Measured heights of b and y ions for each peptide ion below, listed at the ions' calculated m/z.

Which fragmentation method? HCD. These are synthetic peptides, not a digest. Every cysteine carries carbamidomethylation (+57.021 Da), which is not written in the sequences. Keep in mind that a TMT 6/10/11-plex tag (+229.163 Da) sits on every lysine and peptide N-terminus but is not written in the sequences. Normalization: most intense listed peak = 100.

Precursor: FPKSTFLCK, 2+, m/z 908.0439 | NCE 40
376.2757;76 [y1]
377.2386;100 [b1]
474.2914;8 [b2]
536.3064;62 [y2]
583.8524;6 [b6²⁺]
649.3904;30 [y3]
719.9282;77 [y8²⁺]
796.4589;26 [y4]
831.5493;25 [b3]
897.5065;25 [y5]
918.5813;14 [b4]
984.5386;42 [y6]
1019.6290;15 [b5]
1166.6974;22 [b6]
1279.7815;13 [b7]
1341.7965;8 [y7]
1438.8492;62 [y8]

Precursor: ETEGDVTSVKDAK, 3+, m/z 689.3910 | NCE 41
359.2128;45 [b1]
376.2757;39 [y1]
447.3128;100 [y2]
460.2605;11 [b2]
509.8367;5 [y5²⁺]
553.3527;11 [y6²⁺]
562.3398;29 [y3]
589.3031;21 [b3]
603.8765;7 [y7²⁺]
646.3245;7 [b4]
653.4108;27 [y8²⁺]
710.9242;4 [y9²⁺]
739.4349;13 [y10²⁺]
752.9166;5 [b10²⁺]
761.3515;85 [b5]
803.9562;7 [y11²⁺]
810.4301;19 [b11²⁺]
854.4801;14 [y12²⁺]
860.4199;15 [b6]
919.5977;5 [y4]
961.4676;10 [b7]
1048.4996;10 [b8]
1105.6981;4 [y6]
1147.5680;5 [b9]

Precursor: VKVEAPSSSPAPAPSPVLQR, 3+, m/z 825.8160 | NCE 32
175.1190;10 [y1]
303.1775;3 [y2]
306.6950;9 [y5²⁺]
329.2386;6 [b1]
343.7519;6 [b2²⁺]
350.2110;1 [y6²⁺]
393.2861;8 [b3²⁺]
398.7374;45 [y7²⁺]
416.2616;5 [y3]
434.2560;5 [y8²⁺]
457.8074;59 [b4²⁺]
482.7823;35 [y9²⁺]
493.3260;57 [b5²⁺]
515.3300;1 [y4]
518.3009;5 [y10²⁺]
541.8524;12 [b6²⁺]
566.8273;12 [y11²⁺]
585.3683;29 [b7²⁺]
610.3433;4 [y12²⁺]
612.3828;20 [y5]
628.8843;44 [b8²⁺]
672.4004;100 [b9²⁺]
686.4965;6 [b2]
699.4148;7 [y6]
720.9268;5 [b10²⁺]
745.9017;5 [y15²⁺]
756.4453;80 [b11²⁺]
781.4203;1 [y16²⁺]
785.5649;5 [b3]
796.4676;64 [y7]
804.9717;3 [b12²⁺]
840.4902;13 [b13²⁺]
867.5047;12 [y8]
914.6075;13 [b4]
932.5327;2 [b15²⁺]
964.5574;80 [y9]
985.6447;19 [b5]
1035.5946;13 [y10]
1074.1047;2 [y19²⁺]
1132.6473;38 [y11]
1151.1646;1 [b19²⁺]
1169.7294;3 [b7]
1219.6793;6 [y12]
1256.7615;5 [b8]
1306.7114;4 [y13]
1343.7935;13 [b9]
1393.7434;3 [y14]
1490.7961;7 [y15]
1511.8834;7 [b11]
1561.8333;3 [y16]